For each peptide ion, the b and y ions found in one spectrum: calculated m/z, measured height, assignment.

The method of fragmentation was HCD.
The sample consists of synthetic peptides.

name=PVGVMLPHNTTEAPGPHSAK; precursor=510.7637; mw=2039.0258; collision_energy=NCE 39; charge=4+
1) 693.368=100 = y7
2) 347.188=63 = y7++
3) 596.315=54 = y6
4) 197.128=51 = b2
5) 539.294=39 = y5
6) 254.150=36 = b3
7) 353.218=29 = b4
8) 305.182=25 = y3
9) 147.113=23 = y1
10) 722.352=22 = y14++
11) 484.259=20 = b5
12) 673.826=19 = y13++
13) 722.866=19 = b14++
14) 442.241=18 = y4
15) 270.150=13 = y5++
16) 1209.586=13 = y12
17) 994.495=9 = y10
18) 893.448=9 = y9
19) 523.776=9 = b10++
20) 473.252=9 = b9++
21) 1095.543=8 = y11
22) 382.706=6 = y8++
23) 1444.725=6 = b14
24) 218.150=5 = y2
25) 298.661=4 = y6++
26) 638.821=4 = b12++
27) 579.291=3 = b17+++
28) 615.309=3 = y18+++
29) 447.227=3 = y9++

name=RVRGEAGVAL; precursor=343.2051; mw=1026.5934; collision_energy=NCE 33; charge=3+
1) 363.704=100 = b7++
2) 132.102=47 = y1
3) 413.238=34 = b8++
4) 726.401=19 = b7
5) 299.675=16 = b5++
6) 203.139=11 = y2
7) 335.193=7 = b6++
8) 448.757=6 = b9++
9) 825.469=6 = b8
10) 206.643=2 = b3++
11) 669.379=2 = b6
12) 235.153=1 = b4++
13) 412.278=1 = b3
14) 256.177=1 = b2

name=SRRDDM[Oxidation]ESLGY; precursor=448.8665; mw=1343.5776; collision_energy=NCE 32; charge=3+
1) 182.081=100 = y1
2) 497.206=81 = b8++
3) 582.259=56 = b10++
4) 239.103=45 = y2
5) 315.651=37 = b5++
6) 453.690=28 = b7++
7) 553.748=22 = b9++
8) 568.261=11 = y5
9) 389.169=7 = b6++
10) 630.295=6 = b5
11) 258.138=5 = b4++
12) 515.268=3 = b4
13) 244.140=2 = b2
14) 400.242=2 = b3
15) 352.187=1 = y3
16) 993.405=1 = b8
17) 200.624=1 = b3++

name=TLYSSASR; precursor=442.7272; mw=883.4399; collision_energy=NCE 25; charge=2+
1) 670.315=100 = y6
2) 215.139=28 = b2
3) 507.252=27 = y5
4) 420.220=7 = y4
5) 335.661=5 = y6++
6) 333.188=3 = y3
7) 378.202=2 = b3
8) 783.400=2 = y7
9) 392.203=1 = y7++
10) 175.119=1 = y1
11) 262.151=1 = y2
12) 465.234=1 = b4

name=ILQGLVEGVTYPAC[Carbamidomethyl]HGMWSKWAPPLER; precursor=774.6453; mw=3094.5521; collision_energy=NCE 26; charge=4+
1) 961.961=100 = y16++
2) 611.351=49 = y5
3) 1094.017=49 = y18++
4) 227.175=30 = b2
5) 868.468=24 = y7
6) 1043.493=24 = y17++
7) 1172.062=23 = y20++
8) 641.643=23 = y16+++
9) 781.710=20 = y20+++
10) 682.388=19 = y6
11) 355.234=18 = b3
12) 914.449=17 = y24+++
13) 857.747=16 = y22+++
14) 824.724=16 = y21+++
15) 1236.583=16 = y21++
16) 412.255=15 = b4
17) 306.179=11 = y5++
18) 729.680=11 = y18+++
19) 525.340=11 = b5
20) 957.135=11 = y25+++
21) 695.998=9 = y17+++
22) 913.435=8 = y15++
23) 175.119=8 = y1
24) 913.950=7 = b17++
25) 624.408=5 = b6
26) 877.916=5 = y14++
27) 1286.117=5 = y22++
28) 1143.551=5 = y19++
29) 797.901=5 = y13++
30) 895.442=4 = y23+++
31) 514.298=4 = y4
32) 753.451=4 = b7
33) 729.372=4 = y12++
34) 810.472=3 = b8
35) 762.703=3 = y19+++
36) 1083.595=3 = y9
37) 848.430=3 = b16++
38) 542.301=3 = y9++
39) 994.830=3 = y26+++
40) 635.341=2 = y10++
41) 909.540=2 = b9
42) 996.562=2 = y8
43) 434.737=2 = y7++
44) 498.785=2 = y8++
45) 1457.736=1 = y12
46) 1010.588=1 = b10
47) 861.428=1 = b23+++
48) 304.162=1 = y2
49) 609.292=1 = y15+++
50) 700.861=1 = y11++

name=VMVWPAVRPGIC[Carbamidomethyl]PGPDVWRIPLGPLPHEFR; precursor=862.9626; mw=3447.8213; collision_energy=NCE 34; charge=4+
1) 978.529=100 = y26+++
2) 231.116=56 = b2
3) 1040.555=27 = y27+++
4) 858.988=18 = y14++
5) 330.185=18 = b3
6) 1073.578=18 = y28+++
7) 322.187=12 = y2
8) 685.342=9 = y5
9) 175.119=9 = y1
10) 516.264=7 = b4
11) 1255.660=7 = y22++
12) 1162.637=6 = y10
13) 1042.065=5 = y18++
14) 952.500=4 = y8
15) 965.028=4 = y16++
16) 343.174=4 = y5++
17) 946.178=3 = y25+++
18) 922.499=3 = y24+++
19) 993.539=3 = y17++
20) 895.478=3 = y7
21) 226.119=2 = y3++
22) 748.390=2 = y19+++
23) 588.289=2 = y4
24) 229.119=1 = y5+++
25) 643.688=1 = y16+++

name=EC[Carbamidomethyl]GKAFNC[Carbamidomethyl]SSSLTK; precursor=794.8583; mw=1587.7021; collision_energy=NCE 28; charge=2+
1) 1114.520=100 = y10
2) 1043.483=50 = y9
3) 730.337=48 = y13++
4) 896.414=47 = y8
5) 650.322=41 = y12++
6) 248.160=29 = y2
7) 1299.636=29 = y12
8) 290.081=21 = b2
9) 546.234=21 = b5
10) 621.811=19 = y11++
11) 782.371=18 = y7
12) 693.302=15 = b6
13) 147.113=13 = y1
14) 361.245=10 = y3
15) 622.341=10 = y6
16) 475.197=8 = b4
17) 1242.615=7 = y11
18) 1341.556=7 = b12

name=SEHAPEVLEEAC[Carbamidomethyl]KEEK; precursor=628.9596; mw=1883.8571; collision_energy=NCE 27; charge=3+
1) 425.178=100 = b4
2) 354.141=96 = b3
3) 750.342=88 = b7
4) 730.851=48 = y12++
5) 147.113=46 = y1
6) 764.361=45 = y6
7) 766.369=41 = y13++
8) 893.403=41 = y7
9) 1022.446=41 = y8
10) 651.273=40 = b6
11) 276.155=40 = y2
12) 693.324=33 = y5
13) 863.426=29 = b8
14) 447.205=20 = y7++
15) 217.082=17 = b2
16) 511.727=16 = y8++
17) 992.468=16 = b9
18) 375.674=15 = b7++
19) 382.684=14 = y6++
20) 496.738=13 = b9++
21) 533.293=13 = y4
22) 432.217=13 = b8++
23) 568.269=12 = y9++
24) 405.198=12 = y3
25) 1135.530=11 = y9
26) 805.362=11 = b14++
27) 617.803=8 = y10++
28) 834.898=7 = y14++
29) 1121.511=6 = b10
30) 326.140=6 = b6++
31) 347.165=5 = y5++
32) 561.259=4 = b10++
33) 1460.694=3 = y12

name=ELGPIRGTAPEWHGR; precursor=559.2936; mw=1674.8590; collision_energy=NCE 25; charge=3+
1) 717.373=100 = y13++
2) 391.191=49 = y6++
3) 781.374=21 = y6
4) 555.279=16 = y4
5) 688.863=15 = y12++
6) 895.500=13 = b9
7) 369.199=7 = y3
8) 243.134=6 = b2
9) 1121.595=5 = b11
10) 175.119=5 = y1
11) 278.143=5 = y4++
12) 773.916=4 = y14++

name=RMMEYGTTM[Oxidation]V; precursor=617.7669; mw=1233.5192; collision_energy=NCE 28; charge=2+
1) 970.412=100 = b8
2) 265.122=83 = y2
3) 869.364=70 = b7
4) 711.295=54 = b5
5) 768.317=46 = b6
6) 548.232=44 = b4
7) 1117.448=37 = b9
8) 366.169=24 = y3
9) 419.189=10 = b3
10) 384.662=8 = b6++
11) 118.086=8 = y1
12) 687.302=6 = y6
13) 288.149=4 = b2
14) 356.151=4 = b5++
15) 435.186=4 = b7++

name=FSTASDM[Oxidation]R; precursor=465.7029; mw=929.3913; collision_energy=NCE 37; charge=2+
1) 322.154=100 = y2
2) 175.119=67 = y1
3) 696.298=55 = y6
4) 524.213=53 = y4
5) 595.250=53 = y5
6) 783.330=41 = y7
7) 235.108=33 = b2
8) 437.181=8 = y3